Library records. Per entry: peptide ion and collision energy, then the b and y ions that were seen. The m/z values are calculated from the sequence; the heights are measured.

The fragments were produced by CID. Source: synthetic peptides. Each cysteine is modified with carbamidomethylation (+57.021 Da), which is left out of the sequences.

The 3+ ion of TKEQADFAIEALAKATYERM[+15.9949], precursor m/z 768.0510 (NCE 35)
226.102(1) = y3^2
230.150(2) = b2
244.129(1) = b4^2
322.154(2) = y2
337.161(1) = b6^2
358.158(1) = y5^2
359.193(4) = b3
410.695(1) = b7^2
446.214(1) = b8^2
451.197(1) = y3
457.724(2) = y7^2
487.251(1) = b4
502.756(1) = b9^2
549.784(1) = y9^2
558.288(2) = b5
567.277(2) = b10^2
585.303(6) = y10^2
602.796(3) = b11^2
614.260(4) = y4
649.824(2) = y11^2
659.338(1) = b12^2
673.315(4) = b6
694.856(1) = b13^2
706.366(3) = y12^2
715.308(10) = y5
741.885(4) = y13^2
758.904(1) = b14^2
786.345(22) = y6
794.422(3) = b15^2
815.419(6) = y14^2
820.384(1) = b7
844.946(3) = b16^2
872.932(17) = y15^2
891.421(3) = b8
908.451(24) = y16^2
914.440(9) = y7
926.478(1) = b17^2
972.480(29) = y17^2
985.477(8) = y8
990.999(3) = b18^2
1037.001(100) = y18^2
1069.050(2) = b19^2
1098.561(2) = y9
1133.547(3) = b10
1169.598(2) = y10
1204.584(3) = b11
1298.641(2) = y11
1317.668(2) = b12
1388.706(4) = b13
1411.725(1) = y12
1482.762(1) = y13
1516.801(1) = b14
1629.830(1) = y14
1744.857(1) = y15
1815.895(1) = y16

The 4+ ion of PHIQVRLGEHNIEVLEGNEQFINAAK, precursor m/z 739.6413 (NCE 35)
218.150(1) = y2
235.119(2) = b2
244.482(1) = b6^3
282.177(1) = b7^3
288.169(1) = b5^2
289.187(5) = y3
301.184(1) = b8^3
332.195(2) = y6^2
344.198(1) = b9^3
348.203(1) = b3
366.219(1) = b6^2
389.884(1) = b10^3
396.224(3) = y7^2
403.230(25) = y4
427.899(2) = b11^3
460.745(3) = y8^2
465.593(4) = b12^3
476.262(3) = b4
508.607(15) = b13^3
516.314(26) = y5
541.630(41) = b14^3
546.278(8) = y10^2
575.330(3) = b5
579.325(24) = b15^3
584.323(4) = b10^2
610.799(9) = y11^2
622.339(76) = b16^3
641.344(43) = b11^2
641.346(43) = b17^3
642.662(4) = y17^3
663.382(45) = y6
667.341(5) = y12^2
679.361(38) = b18^3
685.676(5) = y18^3
697.886(8) = b12^2
704.683(9) = y19^3
716.875(17) = y13^2
722.375(100) = b19^3
731.431(52) = b6
742.378(1) = y20^3
762.408(17) = b13^2
765.061(68) = b20^3
781.396(5) = y14^2
791.441(35) = y7
794.412(3) = y21^3
811.942(50) = b14^2
814.084(72) = b21^3
827.435(2) = y22^3
868.484(23) = b15^2
901.537(3) = b8
907.815(24) = y24^3
920.484(13) = y8
933.005(47) = b16^2
953.502(2) = y25^3
963.489(2) = y17^2
1028.011(2) = y18^2
1034.526(8) = y9
1056.521(2) = y19^2
1083.059(16) = b19^2
1091.548(17) = y10
1113.063(1) = y20^2
1147.088(4) = b20^2
1167.638(1) = b10
1191.114(1) = y21^2
1220.591(12) = y11
1220.622(12) = b21^2
1281.681(1) = b11
1304.677(1) = y23^2
1333.675(1) = y12
1361.220(1) = y24^2
1394.765(1) = b12
1432.743(1) = y13
1523.808(1) = b13
1561.786(1) = y14

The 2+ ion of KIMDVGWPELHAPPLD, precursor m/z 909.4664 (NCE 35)
344.182(8) = y3
373.227(2) = b3
441.234(79) = y4
446.232(1) = y8^2
464.241(1) = b8^2
488.254(9) = b4
512.271(8) = y5
585.305(1) = b10^2
587.322(12) = b5
616.309(2) = y11^2
644.344(5) = b6
649.330(6) = y6
653.834(1) = b11^2
689.353(3) = b12^2
723.357(1) = y13^2
737.879(4) = b13^2
762.414(11) = y7
786.406(5) = b14^2
788.877(1) = y14^2
830.423(61) = b7
842.948(20) = b15^2
845.419(4) = y15^2
891.457(12) = y8
927.476(2) = b8
988.510(85) = y9
1056.518(9) = b9
1169.602(8) = b10
1174.589(13) = y10
1231.611(36) = y11
1306.661(23) = b11
1330.679(19) = y12
1377.698(100) = b12
1445.706(6) = y13
1474.751(2) = b13
1571.804(1) = b14
1576.746(8) = y14
1689.830(2) = y15

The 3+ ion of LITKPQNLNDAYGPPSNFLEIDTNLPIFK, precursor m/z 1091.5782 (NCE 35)
328.223(1) = b3
341.218(1) = b6^2
398.240(1) = b7^2
407.265(1) = y3
456.318(1) = b4
504.318(30) = y4
553.371(1) = b5
569.317(1) = b10^2
617.402(6) = y5
651.869(1) = y11^2
681.429(2) = b6
686.367(1) = b12^2
714.878(2) = b13^2
725.403(1) = y12^2
731.445(4) = y6
763.404(2) = b14^2
795.472(2) = b7
832.493(12) = y7
855.446(1) = b16^2
874.467(1) = y15^2
908.556(4) = b8
912.468(7) = b17^2
922.993(100) = y16^2
947.520(33) = y8
986.002(18) = b18^2
1022.599(4) = b9
1033.036(26) = y18^2
1042.544(11) = b19^2
1060.604(28) = y9
1068.554(8) = y19^2
1107.066(5) = b20^2
1126.068(1) = y20^2
1137.626(7) = b10
1183.089(2) = y21^2
1189.646(26) = y10
1208.663(13) = b11
1239.631(3) = y22^2
1302.730(21) = y11
1360.682(1) = y24^2
1371.727(50) = b12
1428.748(40) = b13
1449.799(13) = y12
1473.256(3) = y26^2
1490.277(2) = b27^2
1525.801(1) = b14
1563.842(9) = y13
1580.322(1) = y28^2
1650.874(2) = y14
1709.886(1) = b16
1747.927(6) = y15
1823.929(1) = b17
1844.979(5) = y16
1902.001(4) = y17
1970.997(1) = b18

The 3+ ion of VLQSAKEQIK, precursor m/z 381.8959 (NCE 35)
147.113(1) = y1
213.160(11) = b2
259.153(1) = y4^2
260.197(1) = y2
323.200(1) = y5^2
341.218(1) = b3
358.719(1) = y6^2
388.255(1) = y3
402.235(8) = y7^2
428.250(1) = b4
442.745(1) = b8^2
466.264(100) = y8^2
499.287(1) = b5
517.298(1) = y4
522.806(78) = y9^2
627.382(1) = b6
645.393(1) = y5
716.430(1) = y6
756.425(1) = b7
803.462(1) = y7
884.484(1) = b8
931.521(1) = y8

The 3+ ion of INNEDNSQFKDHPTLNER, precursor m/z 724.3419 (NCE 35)
209.606(1) = y3^2
228.134(6) = b2
266.148(1) = y4^2
304.162(1) = y2
342.177(4) = b3
365.198(12) = y6^2
418.204(4) = y3
433.728(10) = y7^2
471.220(5) = b4
491.241(6) = y8^2
531.289(6) = y4
555.289(8) = y9^2
586.247(10) = b5
628.823(13) = y10^2
632.336(9) = y5
653.289(4) = b11^2
692.852(13) = y11^2
700.290(6) = b6
729.389(24) = y6
736.368(14) = y12^2
770.345(2) = b13^2
787.322(2) = b7
793.390(46) = y13^2
820.869(1) = b14^2
850.903(60) = y14^2
866.448(13) = y7
877.411(2) = b15^2
915.380(37) = b8
915.424(37) = y15^2
934.432(3) = b16^2
972.446(100) = y16^2
981.475(6) = y8
998.953(14) = b17^2
1029.467(21) = y17^2
1062.449(2) = b9
1109.570(2) = y9
1190.544(1) = b10
1256.638(1) = y10
1305.571(5) = b11
1442.630(3) = b12
1753.814(1) = b15

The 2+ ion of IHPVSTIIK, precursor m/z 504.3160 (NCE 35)
147.113(1) = y1
224.139(1) = b4^2
237.668(1) = y4^2
251.150(38) = b2
260.197(1) = y2
281.184(1) = y5^2
318.179(1) = b6^2
348.203(1) = b3
373.281(1) = y3
379.245(1) = y7^2
431.263(1) = b8^2
447.271(1) = b4
447.774(8) = y8^2
474.329(1) = y4
534.303(1) = b5
561.361(1) = y5
635.351(1) = b6
660.429(1) = y6
748.435(1) = b7
757.482(100) = y7
861.519(1) = b8
894.541(1) = y8

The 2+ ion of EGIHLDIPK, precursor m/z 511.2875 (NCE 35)
147.113(4) = y1
187.071(6) = b2
244.166(85) = y2
300.155(4) = b3
333.166(1) = b6^2
357.250(100) = y3
361.713(72) = y6^2
418.255(15) = y7^2
437.214(15) = b4
438.235(7) = b8^2
446.766(80) = y8^2
472.277(29) = y4
550.298(9) = b5
585.361(55) = y5
665.325(56) = b6
722.420(43) = y6
778.409(59) = b7
835.504(1) = y7
875.462(8) = b8
892.525(1) = y8

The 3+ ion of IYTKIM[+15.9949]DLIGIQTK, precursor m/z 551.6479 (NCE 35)
245.155(2) = y4^2
248.160(1) = y2
277.155(12) = b2
310.194(1) = b5^2
330.208(4) = y6^2
376.219(2) = y3
378.202(1) = b3
383.712(2) = b6^2
441.225(2) = b7^2
444.263(2) = y8^2
489.303(16) = y4
497.768(14) = b8^2
506.297(4) = b4
517.781(3) = y9^2
546.325(36) = y5
574.323(3) = y10^2
619.381(2) = b5
638.371(4) = y11^2
639.362(2) = b11^2
659.409(21) = y6
688.895(100) = y12^2
703.392(2) = b12^2
753.915(2) = b13^2
766.417(1) = b6
770.426(28) = y13^2
772.493(1) = y7
881.444(3) = b7
994.528(8) = b8
1034.555(1) = y9
1107.612(1) = b9
1147.639(1) = y10
1164.633(1) = b10